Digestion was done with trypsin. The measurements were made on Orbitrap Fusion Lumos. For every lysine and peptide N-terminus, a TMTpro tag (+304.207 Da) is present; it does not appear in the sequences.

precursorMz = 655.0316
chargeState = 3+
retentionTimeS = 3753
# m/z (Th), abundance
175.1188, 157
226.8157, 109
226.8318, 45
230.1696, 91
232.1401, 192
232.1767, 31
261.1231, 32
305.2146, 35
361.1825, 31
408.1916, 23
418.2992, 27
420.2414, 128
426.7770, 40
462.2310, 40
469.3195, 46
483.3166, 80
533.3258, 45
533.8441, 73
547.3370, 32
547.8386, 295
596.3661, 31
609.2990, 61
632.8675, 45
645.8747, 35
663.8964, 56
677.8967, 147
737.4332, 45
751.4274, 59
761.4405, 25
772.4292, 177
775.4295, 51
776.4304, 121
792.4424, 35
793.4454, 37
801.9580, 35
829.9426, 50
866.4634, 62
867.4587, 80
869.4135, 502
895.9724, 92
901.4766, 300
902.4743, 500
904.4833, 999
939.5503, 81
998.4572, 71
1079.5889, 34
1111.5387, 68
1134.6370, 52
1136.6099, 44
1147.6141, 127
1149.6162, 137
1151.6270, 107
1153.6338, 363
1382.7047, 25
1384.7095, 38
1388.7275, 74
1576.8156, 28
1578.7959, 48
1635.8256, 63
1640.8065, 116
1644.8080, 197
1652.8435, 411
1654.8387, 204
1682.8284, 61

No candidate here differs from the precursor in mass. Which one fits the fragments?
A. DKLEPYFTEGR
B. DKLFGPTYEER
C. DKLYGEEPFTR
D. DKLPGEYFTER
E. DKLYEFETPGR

Chosen: A (DKLEPYFTEGR).

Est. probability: 99%
Fragment ions: 869.41 is y7, 547.84 is b4 2+, 232.14 is y2, 772.43 is y10 2+, 175.12 is y1, 677.90 is b6 2+, 420.24 is b1, 483.32 is b3 2+, 998.46 is y8, 1111.54 is y9, 609.30 is y5, 751.43 is b7 2+, 426.78 is b2 2+, 462.23 is y4, 793.45 is b8-NH3 2+, 305.21 is cleaved tag, 801.96 is b8 2+, 596.37 is b5 2+, 361.18 is y3, 408.19 is internal-PYF